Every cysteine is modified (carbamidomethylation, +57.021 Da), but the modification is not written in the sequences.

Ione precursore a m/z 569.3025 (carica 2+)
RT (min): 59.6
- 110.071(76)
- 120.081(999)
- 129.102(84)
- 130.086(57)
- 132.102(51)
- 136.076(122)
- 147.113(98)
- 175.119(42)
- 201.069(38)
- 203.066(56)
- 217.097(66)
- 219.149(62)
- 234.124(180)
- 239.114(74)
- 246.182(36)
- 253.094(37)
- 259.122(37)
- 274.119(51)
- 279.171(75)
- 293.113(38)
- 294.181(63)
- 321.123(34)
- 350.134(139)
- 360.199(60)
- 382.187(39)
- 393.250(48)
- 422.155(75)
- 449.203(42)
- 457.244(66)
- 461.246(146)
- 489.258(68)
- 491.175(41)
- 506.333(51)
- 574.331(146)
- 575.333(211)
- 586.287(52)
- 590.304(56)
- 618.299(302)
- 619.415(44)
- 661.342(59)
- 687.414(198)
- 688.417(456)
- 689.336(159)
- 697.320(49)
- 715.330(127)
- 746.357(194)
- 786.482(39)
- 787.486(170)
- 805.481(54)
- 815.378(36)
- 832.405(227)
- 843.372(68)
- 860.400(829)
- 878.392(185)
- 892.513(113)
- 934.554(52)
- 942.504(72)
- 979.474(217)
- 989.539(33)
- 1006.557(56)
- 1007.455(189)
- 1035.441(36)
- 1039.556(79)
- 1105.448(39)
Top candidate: MNSGEILFVK
How sure: confident, 99%
Calculated mass: 1136.5900 Da; Intensity explained: 22%; Bond coverage: 8 of 9; Neutral mass: 1136.590 Da; Order not fixed by the main ion series: G4-E5
Fragment ions:
ion	m/z
y1	147.113
y2	246.182
y3	393.250
y4	506.333
y5	619.415
y7	805.481
y8	892.513
y9	1006.557
y1-H2O	129.102
y1-NH3	130.086
y9-NH3	989.539
F immonium	120.081
Probably co-isolated: SDFVLITGGAR [z=2] - y1 175.119, b2 203.066, b3 350.134, y4 360.199, b4 449.203, y5 461.246, y6 574.331, y7 687.414, y8 786.482

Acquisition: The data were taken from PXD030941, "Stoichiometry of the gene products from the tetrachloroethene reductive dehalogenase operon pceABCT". Cell-free extracts and soluble and membrane fractions from cultures grown on H2 with tetrachloroethene were analysed by discovery shotgun proteomics. These runs guided peptide selection for a targeted, heavy-peptide quantification. The digest was prepared with trypsin. The peptides were measured on Orbitrap Exploris 480.